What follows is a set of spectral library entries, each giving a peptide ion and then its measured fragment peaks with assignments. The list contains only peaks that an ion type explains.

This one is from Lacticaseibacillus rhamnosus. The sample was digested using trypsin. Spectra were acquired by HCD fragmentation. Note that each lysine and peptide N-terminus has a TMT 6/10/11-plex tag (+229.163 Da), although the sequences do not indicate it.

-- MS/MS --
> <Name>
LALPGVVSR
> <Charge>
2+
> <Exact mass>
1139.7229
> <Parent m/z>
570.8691
#Mass,intensity,annotation
112.0871,136,imm. R-NH3
158.0919,105,y1-NH3
175.1192,672,y1
230.1701,999,intact tag
245.1243,264,y2-NH3
254.1498,120,internal PGV
315.2592,307,a1
343.2540,539,b1
344.1938,126,y3-NH3
353.2187,84,internal PGVV
414.2914,562,b2
499.3802,88,a3
527.3765,930,b3
561.8644,321,precursor-H2O++
597.3361,123,y6-NH3
614.3622,728,y6
681.4534,504,b5
727.4434,341,y7
752.5216,227,a6
780.5179,533,b6
798.4843,777,y8
879.5873,196,b7
966.6133,160,b8
Conf.: near certain

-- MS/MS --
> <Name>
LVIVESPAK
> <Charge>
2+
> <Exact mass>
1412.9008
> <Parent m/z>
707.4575
#Mass,intensity,annotation
230.1702,999,intact tag
315.2597,249,a1
343.2544,803,b1
376.2766,328,y1
414.3284,152,a2
442.3225,986,b2
527.4117,51,a3
544.3661,744,y3
555.4065,688,b3
631.3983,708,y4
654.4759,370,b4
698.4520,121,precursor-H2O++
742.4330,49,y5-H2O
755.5244,48,a5
760.4389,428,y5
783.5194,453,b5
842.5497,50,a6
852.5420,70,b6-H2O
859.5098,553,y6
870.5516,317,b6
972.5912,501,y7
1038.6420,43,b8
1071.6604,354,y8
Conf.: near certain

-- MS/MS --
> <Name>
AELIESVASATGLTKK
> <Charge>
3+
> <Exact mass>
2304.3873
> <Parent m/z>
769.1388
#Mass,intensity,annotation
230.1704,999,intact tag
273.2122,246,a1
301.2077,285,b1
376.2760,362,y1
417.7964,227,y3++
430.2503,679,b2
474.3362,207,y4++
502.8483,494,y5++
543.3340,802,b3
553.3698,586,y6++
588.8903,320,y7++
632.4035,456,y8++
656.4182,756,b4
667.9246,444,y9++
717.4605,206,y10++
733.5332,273,y2
760.9733,766,y11++
763.1351,787,precursor-H2O+++
785.4656,435,b5
825.4946,355,y12++
825.9980,540,y12++ 13C
834.5797,600,y3
854.4841,305,b6-H2O
872.4945,592,b6
882.0381,387,y13++
938.5821,236,y14++
953.5496,244,b7-H2O
971.5662,270,b7
1003.1030,188,y15++
1004.6851,642,y5
1042.6002,381,b8
1105.7423,465,y6
1176.7692,360,y7
1263.8069,266,y8
1334.8422,262,y9
Conf.: near certain

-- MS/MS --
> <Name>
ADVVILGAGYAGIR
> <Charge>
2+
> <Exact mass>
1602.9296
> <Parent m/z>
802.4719
#Mass,intensity,annotation
136.0758,111,imm. Y
175.1190,435,y1
230.1702,509,intact tag
273.2113,128,a1
301.2061,163,b1
328.1969,111,y3-NH3
416.2344,999,b2
515.3024,466,b3
614.3713,600,b4
636.3455,142,y6
727.4575,489,b5
764.4080,392,y8
840.5356,144,b6
877.4897,301,y9
897.5591,158,b7
990.5740,545,y10
1025.6133,233,b9
1089.6393,308,y11
1188.7156,507,y12
Conf.: near certain

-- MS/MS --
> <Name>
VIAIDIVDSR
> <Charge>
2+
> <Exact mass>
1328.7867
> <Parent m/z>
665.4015
#Mass,intensity,annotation
158.0923,48,y1-NH3
175.1191,114,y1
229.1182,23,internal ID
230.1705,224,intact tag
245.1244,34,y2-NH3
262.1512,999,y2
301.2440,150,a1
329.2390,203,b1
360.1509,25,y3-NH3
413.2383,23,internal IAID
442.3228,132,b2
513.3602,183,b3
589.3300,198,y5
626.4467,90,b4
656.3967,39,precursor-H2O++
656.8963,42,precursor-H2O++ 13C
704.3591,34,y6
741.4709,382,b5
817.4394,31,y7
854.5545,121,b6
888.4785,98,y8
953.6255,31,b7
1001.5630,136,y9
1068.6520,280,b8
Conf.: near certain